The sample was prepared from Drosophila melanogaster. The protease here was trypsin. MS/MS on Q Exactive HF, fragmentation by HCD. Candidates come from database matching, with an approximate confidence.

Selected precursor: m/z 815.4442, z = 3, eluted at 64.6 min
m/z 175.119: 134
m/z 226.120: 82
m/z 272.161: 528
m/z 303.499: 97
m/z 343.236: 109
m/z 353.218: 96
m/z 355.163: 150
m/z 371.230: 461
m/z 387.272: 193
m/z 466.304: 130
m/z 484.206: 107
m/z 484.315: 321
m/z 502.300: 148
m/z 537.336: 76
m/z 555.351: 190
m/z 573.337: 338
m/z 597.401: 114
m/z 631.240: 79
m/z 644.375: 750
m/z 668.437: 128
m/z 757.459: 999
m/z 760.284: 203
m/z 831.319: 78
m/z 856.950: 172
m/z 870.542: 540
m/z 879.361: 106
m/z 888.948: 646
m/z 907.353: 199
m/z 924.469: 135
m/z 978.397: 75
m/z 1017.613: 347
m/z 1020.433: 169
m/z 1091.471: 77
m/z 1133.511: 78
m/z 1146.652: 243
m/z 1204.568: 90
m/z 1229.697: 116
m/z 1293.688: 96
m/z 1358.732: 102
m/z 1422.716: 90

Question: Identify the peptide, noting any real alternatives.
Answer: SALVILAPGAEEM(ox)EFIIAADVLR (99%)

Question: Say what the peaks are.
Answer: 757.459 y7; 644.375 y6; 888.948 y16^2; 870.542 y8; 272.161 b3; 371.230 b4; 1017.613 y9; 573.337 y5; 484.315 b5; 1146.652 y10; 387.272 y3; 856.950 y16-CH4SO^2; 355.163 int(PGAE); 502.300 y4; 924.469 y17^2; 175.119 y1; 466.304 b5-H2O; 668.437 b7; 1229.697 y11-CH4SO; 597.401 b6; 343.236 a4; 484.206 int(PGAEE); 1358.732 y12-CH4SO; 353.218 b4-H2O; 1293.688 y11; 226.120 int(APG); 631.240 int(PGAEEM(ox))

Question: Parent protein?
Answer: Protein dj-1beta (dj-1beta, Q9VA37), residues 4 to 26.

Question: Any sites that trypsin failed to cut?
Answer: No site was missed.

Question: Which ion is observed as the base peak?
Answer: Assignment for m/z 757.459: y7, i.e. the last 7 residues (IAADVLR), charge 1+.